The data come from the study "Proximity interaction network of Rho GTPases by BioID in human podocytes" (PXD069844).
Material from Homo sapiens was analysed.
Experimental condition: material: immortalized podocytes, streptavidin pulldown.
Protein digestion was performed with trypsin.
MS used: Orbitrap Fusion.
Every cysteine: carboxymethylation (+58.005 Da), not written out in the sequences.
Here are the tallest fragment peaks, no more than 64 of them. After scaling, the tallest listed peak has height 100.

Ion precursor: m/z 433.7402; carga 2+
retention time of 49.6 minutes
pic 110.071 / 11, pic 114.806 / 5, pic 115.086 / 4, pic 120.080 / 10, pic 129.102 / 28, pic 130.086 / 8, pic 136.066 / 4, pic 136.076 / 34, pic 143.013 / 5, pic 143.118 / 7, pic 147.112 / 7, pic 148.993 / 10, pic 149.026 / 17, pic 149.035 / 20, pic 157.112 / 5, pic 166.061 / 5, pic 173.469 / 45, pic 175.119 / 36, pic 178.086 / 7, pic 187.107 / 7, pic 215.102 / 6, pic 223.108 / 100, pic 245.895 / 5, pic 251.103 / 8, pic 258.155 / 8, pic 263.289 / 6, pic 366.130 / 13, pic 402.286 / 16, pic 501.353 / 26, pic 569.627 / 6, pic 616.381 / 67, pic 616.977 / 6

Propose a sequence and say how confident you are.
- YSDVRVK | 0.90

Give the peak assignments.
147.112	y1
402.286	y3
501.353	y4
616.381	y5
251.103	b2
366.130	b3
129.102	y1-H2O
130.086	y1-NH3
223.108	a2
187.107	int(DV-CO)
215.102	int(DV)
136.076	Y immonium

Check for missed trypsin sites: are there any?
The chain stayed uncut after R5, which makes 1.

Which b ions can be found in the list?
b2 and b3.

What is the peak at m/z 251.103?
m/z: 251.103 | Ion: b2 | Description: the first 2 residues (YS), charge 1+